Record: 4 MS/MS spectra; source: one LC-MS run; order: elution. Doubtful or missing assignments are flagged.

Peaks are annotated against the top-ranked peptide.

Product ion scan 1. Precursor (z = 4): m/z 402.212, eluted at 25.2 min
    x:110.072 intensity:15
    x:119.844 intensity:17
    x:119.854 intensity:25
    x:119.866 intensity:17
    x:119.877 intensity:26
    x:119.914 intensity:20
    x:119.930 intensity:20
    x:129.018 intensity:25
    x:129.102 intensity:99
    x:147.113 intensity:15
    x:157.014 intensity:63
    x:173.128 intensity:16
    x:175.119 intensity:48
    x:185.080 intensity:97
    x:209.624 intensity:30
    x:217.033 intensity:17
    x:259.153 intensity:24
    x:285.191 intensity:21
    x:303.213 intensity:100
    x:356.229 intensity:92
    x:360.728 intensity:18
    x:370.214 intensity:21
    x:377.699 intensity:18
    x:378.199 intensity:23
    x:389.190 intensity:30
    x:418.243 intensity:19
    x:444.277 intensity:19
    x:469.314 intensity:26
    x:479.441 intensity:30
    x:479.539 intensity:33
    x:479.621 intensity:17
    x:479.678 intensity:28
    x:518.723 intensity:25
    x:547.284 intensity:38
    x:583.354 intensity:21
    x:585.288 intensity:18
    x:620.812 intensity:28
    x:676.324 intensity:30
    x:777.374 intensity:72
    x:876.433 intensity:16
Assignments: 175.119 y(1) +R, 303.213 y(2) +K, 418.243 y(3) +D, 209.624 y(3)²⁺, 547.284 y(4) +E, 676.324 y(5) +E, 777.374 y(6) +T, 389.190 y(6)²⁺, 876.433 y(7) +V, 285.191 b(3) +KGV, 356.229 b(4) +A, 469.314 b(5) +I, 583.354 b(6) +N
Proposed peptide: KGVAINM(+15.99)VTEEDKR
Est. probability: 0.99
Calculated mass: 1604.8192 Da

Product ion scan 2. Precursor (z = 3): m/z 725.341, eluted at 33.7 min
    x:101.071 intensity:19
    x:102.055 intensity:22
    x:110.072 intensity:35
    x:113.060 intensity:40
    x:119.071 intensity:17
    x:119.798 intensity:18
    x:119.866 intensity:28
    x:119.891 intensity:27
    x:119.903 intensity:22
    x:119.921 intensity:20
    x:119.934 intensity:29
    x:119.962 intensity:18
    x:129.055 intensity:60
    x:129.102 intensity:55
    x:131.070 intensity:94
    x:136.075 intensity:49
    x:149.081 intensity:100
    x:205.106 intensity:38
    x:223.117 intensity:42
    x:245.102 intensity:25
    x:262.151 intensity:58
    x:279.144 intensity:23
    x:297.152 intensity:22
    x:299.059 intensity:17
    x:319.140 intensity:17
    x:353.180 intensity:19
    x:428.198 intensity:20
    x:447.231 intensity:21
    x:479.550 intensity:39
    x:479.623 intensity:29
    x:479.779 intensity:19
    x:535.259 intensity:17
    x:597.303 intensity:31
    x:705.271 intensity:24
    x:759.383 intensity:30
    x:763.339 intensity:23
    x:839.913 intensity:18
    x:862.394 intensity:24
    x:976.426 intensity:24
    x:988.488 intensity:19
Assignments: no ion series assigned
Proposed peptide: none found

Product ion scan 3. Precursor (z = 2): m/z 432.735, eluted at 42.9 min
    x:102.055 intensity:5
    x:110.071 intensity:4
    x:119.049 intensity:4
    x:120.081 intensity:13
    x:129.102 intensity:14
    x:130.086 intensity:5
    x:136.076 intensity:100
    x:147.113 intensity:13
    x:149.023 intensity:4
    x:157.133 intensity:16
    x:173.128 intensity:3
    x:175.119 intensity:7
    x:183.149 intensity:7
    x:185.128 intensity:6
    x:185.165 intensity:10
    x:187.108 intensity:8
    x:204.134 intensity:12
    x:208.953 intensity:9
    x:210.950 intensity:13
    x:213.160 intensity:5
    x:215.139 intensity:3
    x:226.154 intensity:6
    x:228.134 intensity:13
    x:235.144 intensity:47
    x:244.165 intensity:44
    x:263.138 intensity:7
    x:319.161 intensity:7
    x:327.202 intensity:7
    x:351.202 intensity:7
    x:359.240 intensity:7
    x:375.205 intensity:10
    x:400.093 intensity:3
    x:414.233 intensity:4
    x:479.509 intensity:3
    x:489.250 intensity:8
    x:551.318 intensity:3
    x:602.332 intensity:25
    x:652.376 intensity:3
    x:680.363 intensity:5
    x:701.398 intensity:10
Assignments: 147.113 y(1) +K, 244.165 y(2) +P, 375.205 y(3) +M, 489.250 y(4) +N, 602.332 y(5) +I, 701.398 y(6) +V, 351.202 y(6)²⁺, 263.138 b(2) +YV, 129.102 y(1)-H2O, 130.086 y(1)-NH3, 226.154 y(2)-H2O, 235.144 a(2), 185.165 VI-CO internal, 213.160 VI internal, 228.134 IN internal, 327.202 VIN internal, 136.076 imm Y
Proposed peptide: YVINMPK
Est. probability: 0.99
Calculated mass: 863.4575 Da

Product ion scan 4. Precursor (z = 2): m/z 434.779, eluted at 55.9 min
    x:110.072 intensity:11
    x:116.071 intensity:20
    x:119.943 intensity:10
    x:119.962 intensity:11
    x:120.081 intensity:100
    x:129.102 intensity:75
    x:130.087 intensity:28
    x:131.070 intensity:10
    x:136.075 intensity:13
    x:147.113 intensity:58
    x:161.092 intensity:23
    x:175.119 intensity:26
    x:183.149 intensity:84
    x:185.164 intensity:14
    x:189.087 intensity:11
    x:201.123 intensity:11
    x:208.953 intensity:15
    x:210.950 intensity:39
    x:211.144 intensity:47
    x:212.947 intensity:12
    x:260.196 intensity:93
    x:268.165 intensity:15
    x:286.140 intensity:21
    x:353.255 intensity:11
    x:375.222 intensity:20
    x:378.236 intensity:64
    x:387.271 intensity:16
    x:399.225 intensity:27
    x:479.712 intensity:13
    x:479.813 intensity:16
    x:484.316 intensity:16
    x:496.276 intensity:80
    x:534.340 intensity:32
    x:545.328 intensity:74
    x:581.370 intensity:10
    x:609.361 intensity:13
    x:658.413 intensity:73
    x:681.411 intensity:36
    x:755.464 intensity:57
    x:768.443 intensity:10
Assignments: 147.113 y(1) +K, 260.196 y(2) +L, 375.222 y(3) +D, 545.328 y(5) +GL, 658.413 y(6) +L, 755.464 y(7) +P, 378.236 y(7)²⁺, 211.144 b(2) +IP, 609.361 b(6), 129.102 y(1)-H2O, 130.087 y(1)-NH3, 183.149 a(2), 268.165 PLG internal, 286.140 GLD internal, 399.225 LGLD internal, 496.276 PLGLD internal
Proposed peptide: IPLGLDLK
Est. probability: 0.99
Calculated mass: 867.5430 Da

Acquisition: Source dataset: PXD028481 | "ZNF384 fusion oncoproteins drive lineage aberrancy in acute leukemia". The sample is from Homo sapiens. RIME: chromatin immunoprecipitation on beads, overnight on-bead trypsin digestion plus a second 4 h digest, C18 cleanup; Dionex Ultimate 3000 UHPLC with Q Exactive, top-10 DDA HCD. Experimental condition: extract: RIME chromatin immunoprecipitation. Peptides were generated by digestion with trypsin. The mass spectrometer used was Q Exactive, with HCD as the fragmentation method.